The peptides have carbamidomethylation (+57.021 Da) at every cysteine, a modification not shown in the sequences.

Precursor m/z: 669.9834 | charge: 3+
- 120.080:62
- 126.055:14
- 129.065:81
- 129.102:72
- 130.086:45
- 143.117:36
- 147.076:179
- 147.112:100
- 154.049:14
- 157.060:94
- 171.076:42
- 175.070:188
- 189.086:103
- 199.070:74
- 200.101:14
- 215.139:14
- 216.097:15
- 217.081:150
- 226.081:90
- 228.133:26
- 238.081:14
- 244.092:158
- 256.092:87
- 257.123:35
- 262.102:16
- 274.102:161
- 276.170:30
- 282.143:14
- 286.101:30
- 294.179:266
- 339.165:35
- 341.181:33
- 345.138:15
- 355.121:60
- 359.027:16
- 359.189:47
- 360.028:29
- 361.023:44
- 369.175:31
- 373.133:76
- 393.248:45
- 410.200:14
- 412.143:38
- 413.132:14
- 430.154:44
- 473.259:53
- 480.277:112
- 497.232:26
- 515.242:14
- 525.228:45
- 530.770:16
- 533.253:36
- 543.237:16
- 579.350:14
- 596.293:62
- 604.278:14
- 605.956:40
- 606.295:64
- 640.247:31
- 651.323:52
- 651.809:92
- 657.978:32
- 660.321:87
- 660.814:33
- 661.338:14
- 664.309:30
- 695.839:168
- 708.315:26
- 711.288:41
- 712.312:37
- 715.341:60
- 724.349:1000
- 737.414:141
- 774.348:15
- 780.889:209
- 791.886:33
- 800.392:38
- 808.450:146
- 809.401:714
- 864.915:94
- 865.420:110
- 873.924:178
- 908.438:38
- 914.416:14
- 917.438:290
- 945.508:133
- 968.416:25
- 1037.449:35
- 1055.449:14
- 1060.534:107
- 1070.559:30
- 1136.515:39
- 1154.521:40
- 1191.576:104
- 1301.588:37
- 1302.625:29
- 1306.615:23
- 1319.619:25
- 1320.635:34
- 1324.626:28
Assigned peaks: 120.080: imm. F, 129.065: int. GA, 129.102: y1-H2O, 130.086: y1-NH3, 147.076: a2, 147.112: y1, 157.060: b2-H2O, 175.070: b2, 189.086: int. SE-CO, 199.070: int. SE-H2O, 200.101: int. AQ, 217.081: int. SE, 228.133: int. GLG, 244.092: b3-H2O, 256.092: int. SEG-H2O, 257.123: int. GAQ, 262.102: b3, 274.102: int. SEG, 276.170: y2-H2O, 294.179: y2, 373.133: b4-H2O, 393.248: y3, 430.154: b5-H2O, 473.259: y9^2+, 480.277: y4, 530.770: y10^2+, 543.237: b6-H2O, 579.350: y5, 596.293: y11^2+, 651.809: y12-NH3^2+, 660.321: y12^2+, 664.309: prec-NH3^3+, 695.839: y13^2+, 715.341: y14-H2O^2+, 724.349: y14^2+, 737.414: y7, 780.889: y15^2+, 800.392: y16-H2O^2+, 808.450: y8, 809.401: y16^2+, 864.915: y17-H2O^2+, 865.420: y17-H2O^2+ M+1, 873.924: y17^2+, 908.438: y18-H2O^2+, 917.438: y18^2+, 945.508: y9, 1060.534: y10, 1191.576: y11
Matches:
1. SSSEGLGAQMDHAGTVSVFK - confident
Modified residues: none
Monoisotopic mass: 2006.9368 Da
Precursor error: -4.2 ppm
Share of listed intensity explained: 79%
Cleavages seen: 17 of 19
From protein: Uncharacterized protein C19orf47 (C19orf47, Q8N9M1)
Organism: Homo sapiens
Measured neutral mass: 2006.928 Da

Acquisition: Species sampled: Homo sapiens. Fragmentation by HCD.